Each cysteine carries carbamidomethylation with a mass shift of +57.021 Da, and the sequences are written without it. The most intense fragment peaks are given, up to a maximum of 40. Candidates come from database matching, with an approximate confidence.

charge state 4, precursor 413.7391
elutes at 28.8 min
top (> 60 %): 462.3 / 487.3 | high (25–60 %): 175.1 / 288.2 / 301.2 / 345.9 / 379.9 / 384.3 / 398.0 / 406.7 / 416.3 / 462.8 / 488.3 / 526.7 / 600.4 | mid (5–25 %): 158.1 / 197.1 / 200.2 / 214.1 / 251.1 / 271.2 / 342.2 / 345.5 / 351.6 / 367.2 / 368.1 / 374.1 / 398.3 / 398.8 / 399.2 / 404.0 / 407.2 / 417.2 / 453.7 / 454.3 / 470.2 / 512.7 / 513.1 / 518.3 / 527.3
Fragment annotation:
158.1 y1-NH3
175.1 y1
200.2 a2
271.2 y2-NH3
288.2 y2
367.2 b3-NH3
384.3 b3
398.0 b7++
416.3 y3
417.2 y3 isotope
462.3 b8++
487.3 y4
488.3 y4 isotope
526.7 b9++
600.4 y5
ID: RARPQGEKELAQLR
Estimated probability: 0.99
Could also be: nothing close
PTMs: none | Monoisotopic mass: 1650.9278 Da | Share of listed intensity explained: 52% | Backbone bonds with an ion: 8 of 13 | Taxon: Escherichia coli | Residues whose order the peaks leave open: R1-R3, P4-E7

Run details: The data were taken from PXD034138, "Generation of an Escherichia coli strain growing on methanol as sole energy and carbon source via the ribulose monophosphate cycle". Organism: Escherichia coli. Conditions of this sample: material: cells. Digestion enzyme: trypsin. Mass spectrometer: Orbitrap Fusion Lumos. Expect fragment mass errors of up to 0.5 m/z.